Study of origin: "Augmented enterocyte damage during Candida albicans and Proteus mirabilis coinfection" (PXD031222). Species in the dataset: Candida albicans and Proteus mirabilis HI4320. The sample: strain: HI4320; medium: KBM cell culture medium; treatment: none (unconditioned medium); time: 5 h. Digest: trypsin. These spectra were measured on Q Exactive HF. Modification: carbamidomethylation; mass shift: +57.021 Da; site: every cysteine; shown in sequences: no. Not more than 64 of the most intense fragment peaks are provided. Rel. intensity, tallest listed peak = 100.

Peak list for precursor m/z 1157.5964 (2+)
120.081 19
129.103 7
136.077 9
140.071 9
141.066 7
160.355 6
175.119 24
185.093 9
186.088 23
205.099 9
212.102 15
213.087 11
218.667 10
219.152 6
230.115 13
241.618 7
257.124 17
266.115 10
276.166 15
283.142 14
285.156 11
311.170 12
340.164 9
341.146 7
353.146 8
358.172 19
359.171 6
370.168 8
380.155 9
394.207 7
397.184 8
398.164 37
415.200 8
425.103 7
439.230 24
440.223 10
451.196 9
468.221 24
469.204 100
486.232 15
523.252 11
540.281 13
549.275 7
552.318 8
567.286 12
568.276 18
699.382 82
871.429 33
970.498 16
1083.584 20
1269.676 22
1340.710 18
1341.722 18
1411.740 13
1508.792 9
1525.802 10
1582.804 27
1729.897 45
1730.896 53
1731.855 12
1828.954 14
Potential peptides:
* QTANAVFGNAASVLVGDFIYTR (prob. 0.99)
PTMs: none | Molecular formula: C104H160N28O32 | Monoisotopic mass: 2313.1753 Da | Precursor mass error: +1.3 ppm | Explained intensity: 80% | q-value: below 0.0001 | Source protein: Octaprenyl diphosphate synthase (ispB, B4F2A5) | Position in protein: 97-118 | Protein's organism: Proteus mirabilis | Precursor neutral mass: 2313.178 Da
Peak assignments: 469.204 is b5-NH3, 699.382 is y5, 1730.896 is y16 13C, 1729.897 is y16, 398.164 is b4-NH3, 871.429 is y7, 1582.804 is y15, 175.119 is y1, 439.230 is y3, 468.221 is b5-H2O, 186.088 is AN internal, 1269.676 is y11, 1083.584 is y9, 358.172 is TANA internal, 120.081 is immonium F, 1341.722 is y12 13C, 568.276 is b6-NH3, 1340.710 is y12, 257.124 is ANA internal, 970.498 is y8, 276.166 is y2, 212.102 is b2-H2O, 486.232 is b5, 1828.954 is y17, 283.142 is b3-H2O, 1411.740 is y13, 230.115 is b2, 567.286 is b6-H2O, 213.087 is b2-NH3, 285.156 is NAV internal, 1525.802 is y14, 136.077 is immonium Y, 1508.792 is y14-NH3, 205.099 is FG internal, 415.200 is b4, 397.184 is b4-H2O, 552.318 is y4